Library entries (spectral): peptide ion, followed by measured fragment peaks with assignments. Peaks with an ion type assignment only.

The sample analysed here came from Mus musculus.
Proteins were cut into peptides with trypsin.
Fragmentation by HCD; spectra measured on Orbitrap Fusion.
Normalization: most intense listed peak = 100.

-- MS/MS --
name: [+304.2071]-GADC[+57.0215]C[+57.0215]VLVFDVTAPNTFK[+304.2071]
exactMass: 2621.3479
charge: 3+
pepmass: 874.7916
# peak_mz	I(rel)	Ion
120.081	7	immonium F
212.103	13	int PN
213.160	9	int VL
263.103	11	int FD
313.152	8	int PNT
362.171	6	int VFD
433.275	6	b2
447.260	8	y5-NH3²⁺
451.322	30	y1
455.771	12	y5²⁺
548.302	19	b3
598.390	22	y2
699.437	23	y3
708.333	12	b4
813.483	9	y4
840.369	8	a5
868.362	43	b5
892.523	7	y5-H2O
910.534	100	y5
939.440	8	a6
967.432	71	b6
981.573	11	y6
1080.515	51	b7
1082.616	8	y7
1179.583	22	b8
1441.671	7	b10
Posterior probability: 0.99

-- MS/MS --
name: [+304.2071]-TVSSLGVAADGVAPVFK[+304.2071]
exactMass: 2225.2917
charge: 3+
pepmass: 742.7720
# peak_mz	I(rel)	Ion
169.134	20	int PV-CO
197.129	12	int PV
305.217	11	intact tag
451.322	71	y1
505.332	13	b2
598.392	67	y2
679.397	19	b4
792.485	17	b5
794.512	89	y4
849.503	100	b6
865.551	24	y5
948.569	36	b7
Posterior probability: 0.99

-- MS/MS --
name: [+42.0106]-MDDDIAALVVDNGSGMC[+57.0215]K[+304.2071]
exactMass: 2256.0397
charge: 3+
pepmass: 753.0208
# peak_mz	I(rel)	Ion
104.053	17	immonium M
146.064	25	a1
174.059	42	b1
185.129	12	int IA
185.165	9	int LV-CO
203.067	9	int DD-CO
213.160	9	int LV
231.062	24	int DD
256.166	33	int IAA
284.198	12	int ALV
289.086	21	b2
305.216	7	intact tag
306.181	16	y2²⁺
346.089	100	int DDD
355.234	10	int AALV
371.194	7	int DIAA
404.114	8	b3
451.322	59	y1
501.130	6	b4-H2O
519.140	54	b4
604.229	10	a5
611.352	72	y2
632.224	31	b5
703.262	31	b6
742.393	12	y3
774.298	16	b7
799.414	26	y4
886.448	10	y5
943.465	20	y6
1155.514	8	y8-NH3
Posterior probability: 0.99

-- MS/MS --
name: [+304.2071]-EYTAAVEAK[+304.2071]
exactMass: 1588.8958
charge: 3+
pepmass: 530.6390
# peak_mz	I(rel)	Ion
102.056	8	immonium E
136.076	27	immonium Y
305.216	18	intact tag
434.261	14	b1
451.323	100	y1
522.360	72	y2
597.324	12	b2
651.404	31	y3
680.363	34	b3-H2O
698.372	41	b3
741.411	10	a4
751.406	11	b4-H2O
769.409	45	b4
840.447	56	b5
Posterior probability: 0.99

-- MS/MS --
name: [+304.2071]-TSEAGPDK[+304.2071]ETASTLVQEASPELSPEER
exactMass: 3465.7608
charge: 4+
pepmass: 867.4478
# peak_mz	I(rel)	Ion
175.120	18	y1
227.104	15	int PE
478.741	17	y8²⁺
617.291	17	y5
693.374	15	b4
697.897	18	b8²⁺
730.375	19	y6
750.398	26	b5
762.418	37	b9²⁺
783.387	20	y14-H2O²⁺
812.939	17	b10²⁺
848.460	24	b11²⁺
891.976	23	b12²⁺
933.496	37	b13-H2O²⁺
942.497	30	b13²⁺
956.472	100	y8
990.037	24	b14-H2O²⁺
999.043	35	b14²⁺
1043.500	39	y9
1048.574	31	b15²⁺
1114.539	38	y10
1243.579	15	y11
Posterior probability: 0.99

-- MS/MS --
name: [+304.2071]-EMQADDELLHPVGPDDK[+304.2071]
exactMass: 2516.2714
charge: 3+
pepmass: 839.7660
# peak_mz	I(rel)	Ion
110.072	100	immonium H
235.119	12	int HP
305.216	19	intact tag
389.720	11	y4²⁺
434.259	22	b1
451.322	65	y1
516.288	16	y7²⁺
565.301	16	b2
566.348	26	y2
575.812	11	y8-H2O²⁺
693.359	33	b3
743.863	17	b10²⁺
764.395	19	b4
778.428	26	y4
835.451	84	y5
879.422	27	b5
934.518	21	y6
994.448	33	b6
1031.572	92	y7
1123.493	100	b7
1236.577	78	b8
1349.663	61	b9
Posterior probability: 0.99